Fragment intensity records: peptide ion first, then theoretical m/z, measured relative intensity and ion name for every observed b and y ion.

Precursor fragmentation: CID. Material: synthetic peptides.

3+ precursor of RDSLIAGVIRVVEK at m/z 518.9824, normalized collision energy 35
272.135[23](b2) 276.155[70](y2) 357.201[23](b7 2+) 372.242[47](y6 2+) 375.224[23](y3) 421.777[23](y7 2+) 450.287[163](y8 2+) 463.277[70](b9 2+)
472.251[256](b4) 474.292[47](y4) 485.806[93](y9 2+) 541.327[140](b10 2+) 542.348[70](y10 2+) 585.336[256](b5) 590.862[186](b11 2+) 630.393[116](y5)
640.396[442](b12 2+) 642.406[47](y12 2+) 656.373[186](b6) 699.919[23](y13 2+) 704.917[1000](b13 2+) 713.394[442](b7) 743.477[140](y6) 812.462[47](b8)
842.546[23](y7) 899.567[93](y8) 970.604[70](y9)

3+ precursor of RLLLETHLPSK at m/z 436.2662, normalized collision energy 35
147.113[122](y1) 234.145[73](y2) 270.192[24](b2) 291.174[317](y5 2+) 313.205[98](b5 2+) 331.198[585](y3) 341.698[927](y6 2+) 363.729[73](b6 2+)
383.277[171](b3) 406.219[49](y7 2+) 444.282[342](y4) 462.761[24](y8 2+) 488.801[732](b8 2+) 496.361[293](b4) 519.303[49](y9 2+) 537.327[122](b9 2+)
575.845[49](y10 2+) 580.843[415](b10 2+) 581.341[415](y5) 625.403[1000](b5) 682.388[195](y6) 726.451[366](b6) 811.431[49](y7) 863.510[98](b7)
976.594[98](b8)

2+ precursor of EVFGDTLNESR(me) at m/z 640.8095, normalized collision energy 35
189.135[50](y1) 229.118[70](b2) 276.167[130](y2) 316.672[10](y5 2+) 367.196[20](y6 2+) 376.187[40](b3) 405.209[250](y3) 433.208[20](b4)
453.220[50](y8 2+) 519.252[420](y4) 526.754[970](y9 2+) 548.235[100](b5) 576.288[140](y10 2+) 632.336[1000](y5) 649.283[30](b6) 733.384[170](y6)
762.367[80](b7) 848.411[90](y7) 876.410[40](b8) 905.432[210](y8) 1005.452[70](b9) 1052.501[160](y9) 1092.484[60](b10) 1151.569[50](y10)

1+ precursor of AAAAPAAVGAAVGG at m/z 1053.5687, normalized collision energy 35
524.283[20](b7) 530.293[20](y7) 601.330[20](y8) 623.351[90](b8) 680.373[90](b9) 751.410[210](b10) 769.420[130](y10) 822.447[390](b11)
840.457[30](y11) 911.495[10](y12) 921.515[1000](b12) 978.537[320](b13)

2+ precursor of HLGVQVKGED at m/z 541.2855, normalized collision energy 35
251.150[550](b2) 268.153[20](b5 2+) 308.172[20](b3) 320.109[30](y3) 338.169[10](y6 2+) 381.735[20](b7 2+) 387.703[20](y7 2+) 407.240[150](b4)
410.245[40](b8 2+) 448.204[210](y4) 472.756[70](y9 2+) 474.767[550](b9 2+) 535.299[110](b5) 547.272[40](y5) 634.367[340](b6) 675.331[70](y6)
762.462[260](b7) 774.399[60](y7) 819.484[40](b8) 831.421[1000](y8) 944.505[180](y9)

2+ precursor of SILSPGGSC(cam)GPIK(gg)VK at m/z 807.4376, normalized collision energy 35
246.181[30](y2) 314.207[50](b3) 401.239[70](b4) 488.319[80](y3) 498.292[20](b5) 530.284[30](y9 2+) 555.314[10](b6) 558.795[30](y10 2+)
601.403[40](y4) 607.322[1000](y11 2+) 612.335[50](b7) 650.838[870](y12 2+) 684.851[20](b13 2+) 698.456[140](y5) 699.367[50](b8) 707.380[310](y13 2+)
734.385[30](b14 2+) 755.477[100](y6) 763.922[20](y14 2+) 859.398[20](b9) 915.508[70](y7) 916.419[30](b10) 1002.540[50](y8) 1059.562[50](y9)
1116.583[60](y10) 1126.556[30](b12) 1213.636[480](y11) 1300.668[80](y12) 1368.694[70](b13) 1413.752[10](y13) 1467.762[40](b14)

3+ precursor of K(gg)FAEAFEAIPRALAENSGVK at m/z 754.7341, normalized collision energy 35
303.203[10](y3) 390.235[110](y4) 461.251[130](b3) 504.278[40](y5) 571.320[170](y11 2+) 590.293[70](b4) 609.811[10](b10 2+) 627.862[80](y12 2+)
633.320[20](y6) 661.330[60](b5) 663.380[180](y13 2+) 687.862[30](b11 2+) 704.357[70](y7) 723.380[40](b12 2+) 727.902[120](y14 2+) 779.922[20](b13 2+)
801.436[150](y15 2+) 808.399[40](b6) 815.441[10](b14 2+) 817.441[20](y8) 836.954[280](y16 2+) 879.962[20](b15 2+) 888.479[20](y9) 901.476[280](y17 2+)
937.441[1000](b7) 980.500[20](b17 2+) 1008.479[50](b8) 1010.529[310](y19 2+) 1044.580[10](y10) 1058.545[40](b19 2+) 1121.563[40](b9) 1141.632[30](y11)

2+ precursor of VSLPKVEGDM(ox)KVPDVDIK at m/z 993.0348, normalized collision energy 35
375.224[60](y3) 474.292[220](y4) 589.319[20](y5) 624.408[100](b6) 650.352[40](b12 2+) 686.372[1000](y6) 698.879[20](b13 2+) 730.869[20](y13 2+)
753.451[140](b7) 756.392[40](b14 2+) 785.440[140](y7) 794.916[20](y14 2+) 805.927[60](b15 2+) 810.472[40](b8) 843.443[640](y15 2+) 863.440[880](b16 2+)
899.985[160](y16 2+) 913.535[40](y8) 919.982[340](b17 2+) 925.499[420](b9) 943.501[40](y17 2+) 1060.571[320](y9) 1072.534[40](b10) 1175.598[40](y10)
1200.629[120](b11) 1232.619[220](y11) 1299.698[580](b12) 1361.662[160](y12) 1396.750[40](b13) 1460.730[100](y13) 1511.777[260](b14) 1610.846[100](b15)
1685.878[40](y15) 1725.873[120](b16)

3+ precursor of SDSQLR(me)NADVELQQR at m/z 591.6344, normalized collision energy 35
175.119[30](y1) 203.066[60](b2) 216.122[30](y3 2+) 272.664[40](y4 2+) 290.098[40](b3) 303.178[250](y2) 337.185[60](y5 2+) 351.182[20](b6 2+)
386.719[150](y6 2+) 408.204[40](b7 2+) 418.157[90](b4) 431.236[570](y3) 444.233[240](y7 2+) 479.751[70](y8 2+) 501.236[580](b9 2+) 531.241[120](b5)
536.773[230](y9 2+) 544.320[820](y4) 550.770[770](b10 2+) 615.291[590](b11 2+) 621.831[300](y10 2+) 671.833[430](b12 2+) 673.363[1000](y5) 678.373[560](y11 2+)
701.358[80](b6) 735.863[400](b13 2+) 742.402[170](y12 2+) 772.431[440](y6) 785.918[430](y13 2+) 799.892[130](b14 2+) 815.401[40](b7) 843.432[70](y14 2+)
886.438[60](b8) 887.458[300](y7) 958.495[20](y8) 1001.465[120](b9) 1100.533[60](b10) 1229.576[20](b11)

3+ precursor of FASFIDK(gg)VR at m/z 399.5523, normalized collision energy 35
175.119[130](y1) 219.113[320](b2) 258.666[160](y3 2+) 274.187[310](y2) 306.145[50](b3) 316.180[240](y4 2+) 372.722[130](y5 2+) 446.256[110](y6 2+)
453.213[150](b4) 462.235[30](b7 2+) 489.772[1000](y7 2+) 511.769[10](b8 2+) 516.325[260](y3) 525.291[380](y8 2+) 566.297[70](b5) 631.352[350](y4)
681.324[30](b6) 744.436[130](y5)

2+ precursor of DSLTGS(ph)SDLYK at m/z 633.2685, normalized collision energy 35
203.066[30](b2) 310.176[100](y2) 316.150[60](b3) 417.198[220](b4) 423.260[50](y3) 425.173[20](y7 2+) 474.219[30](b5) 475.697[70](y8 2+)
532.239[330](y9 2+) 575.755[310](y10 2+) 625.319[1000](y5) 641.218[10](b6) 728.250[10](b7) 792.318[70](y6) 843.277[20](b8) 849.339[350](y7)
950.387[410](y8) 956.361[50](b9) 1063.471[30](y9) 1119.424[70](b10)

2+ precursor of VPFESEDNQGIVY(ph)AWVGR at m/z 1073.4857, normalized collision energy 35
331.209[90](y3) 344.197[40](b3) 473.239[120](b4) 517.288[350](y4) 550.768[10](y9 2+) 560.271[80](b5) 588.325[510](y5) 671.819[100](y11 2+)
689.314[140](b6) 729.332[50](y12 2+) 793.854[110](y13 2+) 804.341[400](b7) 831.355[850](y6) 837.370[140](y14 2+) 901.891[140](y15 2+) 918.384[400](b8)
930.423[910](y7) 975.425[270](y16 2+) 1023.951[1000](y17 2+) 1043.507[310](y8) 1046.443[730](b9) 1100.529[890](y9) 1103.464[160](b10) 1216.548[340](b11)
1228.587[120](y10) 1315.616[210](b12) 1342.630[610](y11) 1457.657[460](y12) 1558.646[180](b13) 1586.700[80](y13) 1629.683[180](b14) 1673.732[210](y14)
1802.775[30](y15) 1815.763[150](b15) 1914.831[180](b16) 1949.843[40](y16) 1971.852[70](b17)

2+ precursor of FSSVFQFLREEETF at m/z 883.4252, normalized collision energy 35
267.134[70](y2) 396.177[30](y3) 421.208[20](b4) 525.219[10](y4) 556.798[10](b9 2+) 568.277[10](b5) 621.319[10](b10 2+) 654.262[60](y5)
673.325[10](y10 2+) 685.841[60](b11 2+) 696.335[30](b6) 722.859[10](y11 2+) 750.362[460](b12 2+) 766.375[20](y12 2+) 800.886[1000](b13 2+) 809.891[30](y13 2+)
810.363[290](y6) 843.404[50](b7) 923.447[80](y7) 956.488[80](b8) 1070.515[110](y8) 1112.589[160](b9) 1198.574[70](y9) 1241.631[90](b10)
1345.642[90](y10) 1370.674[210](b11) 1499.717[270](b12)